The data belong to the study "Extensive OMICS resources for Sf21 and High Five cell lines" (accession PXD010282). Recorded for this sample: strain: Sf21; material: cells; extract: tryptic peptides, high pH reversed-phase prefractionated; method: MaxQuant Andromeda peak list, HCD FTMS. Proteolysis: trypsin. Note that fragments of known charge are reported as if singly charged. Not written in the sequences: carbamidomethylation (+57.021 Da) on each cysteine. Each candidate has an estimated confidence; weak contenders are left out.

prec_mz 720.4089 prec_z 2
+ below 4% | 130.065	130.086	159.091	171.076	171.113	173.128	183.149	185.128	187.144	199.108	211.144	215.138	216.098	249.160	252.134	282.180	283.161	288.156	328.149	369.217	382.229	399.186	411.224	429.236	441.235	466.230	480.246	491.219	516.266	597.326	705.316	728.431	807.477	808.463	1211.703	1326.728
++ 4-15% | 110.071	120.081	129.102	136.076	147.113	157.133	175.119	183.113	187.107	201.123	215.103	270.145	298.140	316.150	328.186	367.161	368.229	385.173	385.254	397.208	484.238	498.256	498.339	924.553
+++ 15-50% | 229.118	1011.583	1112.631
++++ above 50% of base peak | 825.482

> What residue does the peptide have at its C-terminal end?
Arginine [R].

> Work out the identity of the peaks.
internal PT-CO at 171.113, y1 at 175.119, internal LP-CO at 183.149, internal SV at 187.107, internal PT at 199.108, a2 at 201.123, internal LP at 211.144, internal DV at 215.103, b2 at 229.118, internal VTS-H2O at 270.145, internal VTS at 288.156, internal DVT-H2O at 298.140, internal DVT at 316.150, internal PTE at 328.149, b3 at 328.186, y3-NH3 at 368.229, y3 at 385.254, b4-H2O at 411.224, b4 at 429.236, internal PTEL at 441.235, b5-H2O at 498.256, y4 at 498.339, b5 at 516.266, b6-H2O at 597.326, y6 at 728.431, y7-H2O at 807.477, y7-NH3 at 808.463, y7 at 825.482, y8 at 924.553, y9 at 1011.583, y10 at 1112.631, y11 at 1211.703, y12 at 1326.728

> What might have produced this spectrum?
IDVTSVPTELPIR
Match confidence: confident, 99%

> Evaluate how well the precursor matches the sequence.
+0.1 ppm, based on a calculated m/z of 720.4088.

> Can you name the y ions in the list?
y1, y3, y4, y6, y7, y8, y9, y10, y11 and y12.